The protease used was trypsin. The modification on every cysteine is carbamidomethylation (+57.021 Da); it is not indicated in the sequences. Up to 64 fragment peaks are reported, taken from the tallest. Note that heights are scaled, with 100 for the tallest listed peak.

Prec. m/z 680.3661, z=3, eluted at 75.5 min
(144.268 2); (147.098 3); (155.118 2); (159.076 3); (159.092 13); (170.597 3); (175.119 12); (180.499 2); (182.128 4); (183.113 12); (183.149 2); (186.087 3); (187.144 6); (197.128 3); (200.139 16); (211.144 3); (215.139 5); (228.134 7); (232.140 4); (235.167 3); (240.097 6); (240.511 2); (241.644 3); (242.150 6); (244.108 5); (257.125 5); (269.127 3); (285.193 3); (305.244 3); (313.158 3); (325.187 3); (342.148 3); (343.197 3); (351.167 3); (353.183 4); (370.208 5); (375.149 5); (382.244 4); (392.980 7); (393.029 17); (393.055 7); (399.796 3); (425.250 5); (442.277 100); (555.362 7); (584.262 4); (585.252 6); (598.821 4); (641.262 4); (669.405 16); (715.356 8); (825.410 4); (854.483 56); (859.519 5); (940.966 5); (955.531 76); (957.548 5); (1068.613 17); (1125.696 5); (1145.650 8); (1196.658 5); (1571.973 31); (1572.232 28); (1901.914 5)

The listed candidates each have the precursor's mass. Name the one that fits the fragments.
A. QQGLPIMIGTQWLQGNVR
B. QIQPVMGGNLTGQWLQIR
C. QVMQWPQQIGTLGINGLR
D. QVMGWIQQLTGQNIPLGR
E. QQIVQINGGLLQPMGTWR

D; QVMGWIQQLTGQNIPLGR. b and y ion matches: 2 for A, 3 for B, 2 for C, 11 for D and 3 for E.

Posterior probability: 99%
Explained peaks: 159.076 -> internal TG, 159.092 -> imm(W), 175.119 -> y1, 183.149 -> internal IP-CO, 186.087 -> internal GQ, 187.144 -> internal LT-CO, 197.128 -> internal LT-H2O, 200.139 -> a2, 211.144 -> internal IP, 215.139 -> internal LT, 228.134 -> b2, 232.140 -> y2, 242.150 -> internal IQ, 244.108 -> internal GW, 257.125 -> internal QQ, 325.187 -> internal NIP, 342.148 -> b3-NH3, 343.197 -> internal QLT, 370.208 -> internal IQQ, 375.149 -> internal MGW, 425.250 -> y4-NH3, 442.277 -> y4, 555.362 -> y5, 584.262 -> b5-H2O, 585.252 -> b5-NH3, 669.405 -> y6, 715.356 -> b6, 825.410 -> b7-H2O, 854.483 -> y8, 955.531 -> y9, 1068.613 -> y10, 1196.658 -> y11